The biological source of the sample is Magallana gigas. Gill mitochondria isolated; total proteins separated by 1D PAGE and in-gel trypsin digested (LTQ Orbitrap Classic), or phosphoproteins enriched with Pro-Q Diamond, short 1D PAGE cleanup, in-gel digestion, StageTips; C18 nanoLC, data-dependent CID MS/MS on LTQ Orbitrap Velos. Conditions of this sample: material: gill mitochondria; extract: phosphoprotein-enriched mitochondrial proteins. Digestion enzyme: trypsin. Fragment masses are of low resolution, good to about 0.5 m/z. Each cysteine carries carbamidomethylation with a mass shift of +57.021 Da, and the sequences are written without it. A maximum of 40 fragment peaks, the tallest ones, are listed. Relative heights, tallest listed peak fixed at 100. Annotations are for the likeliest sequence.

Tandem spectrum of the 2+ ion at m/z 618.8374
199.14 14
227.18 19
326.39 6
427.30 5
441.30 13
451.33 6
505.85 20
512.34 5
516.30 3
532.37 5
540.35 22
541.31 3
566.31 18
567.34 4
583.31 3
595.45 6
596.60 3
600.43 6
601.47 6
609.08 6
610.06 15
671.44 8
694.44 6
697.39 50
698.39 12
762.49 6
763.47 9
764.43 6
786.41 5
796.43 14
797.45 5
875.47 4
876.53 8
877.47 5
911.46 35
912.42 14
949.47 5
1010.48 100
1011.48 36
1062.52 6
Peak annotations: 199.14 is a2; 227.18 is b2; 326.39 is b3; 441.30 is b4; 451.33 is y3; 505.85 is y8++; 512.34 is a5; 540.35 is b5; 541.31 is b5 isotope; 566.31 is y4; 567.34 is y4 isotope; 610.06 is precursor-H2O++; 671.44 is b6; 697.39 is y5; 698.39 is y5 isotope; 786.41 is b7; 796.43 is y6; 797.45 is y6 isotope; 911.46 is y7; 912.42 is y7 isotope; 949.47 is b8; 1010.48 is y8; 1011.48 is y8 isotope; 1062.52 is b9
Assignment: LIVDVMDYIR [firm, 99%]
PTMs: none
Chemical formula: C56H93N13O16S
Monoisotopic mass: 1235.6584 Da
Precursor mass error: +1.5 ppm
Explained intensity: 83%
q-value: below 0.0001
Neutral mass: 1235.660 Da